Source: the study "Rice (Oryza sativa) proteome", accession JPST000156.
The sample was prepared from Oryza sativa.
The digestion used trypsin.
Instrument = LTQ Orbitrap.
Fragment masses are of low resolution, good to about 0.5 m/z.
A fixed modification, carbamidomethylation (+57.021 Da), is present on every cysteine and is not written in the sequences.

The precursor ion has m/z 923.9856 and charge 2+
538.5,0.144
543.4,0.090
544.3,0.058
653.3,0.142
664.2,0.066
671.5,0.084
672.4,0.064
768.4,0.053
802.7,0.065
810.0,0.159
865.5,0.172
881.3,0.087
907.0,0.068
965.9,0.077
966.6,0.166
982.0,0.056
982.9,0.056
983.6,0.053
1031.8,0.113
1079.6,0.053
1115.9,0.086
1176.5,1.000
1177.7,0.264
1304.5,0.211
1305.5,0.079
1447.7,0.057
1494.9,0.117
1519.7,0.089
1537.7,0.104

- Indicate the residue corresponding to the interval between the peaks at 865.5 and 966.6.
  Subtraction gives 101.1, which matches the residue mass of threonine (T) (101.0).

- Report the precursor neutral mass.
  It comes to 1845.957 Da, via (m/z − 1.00728) × 2.

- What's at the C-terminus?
  K, that is, lysine.

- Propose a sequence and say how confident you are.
  DLVGSAQPITPVMLDYK, probability 0.99

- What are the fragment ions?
  1176.5 is y10 | 1177.7 is y10 isotope | 1304.5 is y11 | 865.5 is y7 | 966.6 is y8 | 810.0 is y15^2 | 538.5 is y4 | 653.3 is b7-H2O | 1537.7 is b15 | 543.4 is b6 | 1519.7 is y14 | 881.3 is b9 | 671.5 is b7 | 1305.5 is y11 isotope

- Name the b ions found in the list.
  b6, b7, b9 and b15.

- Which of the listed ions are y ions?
  y4, y7, y8, y10, y11, y14 and y15.

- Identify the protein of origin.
  Phosphoserine aminotransferase (OJ1134F05.4, A3AEA3), residues 275 to 291.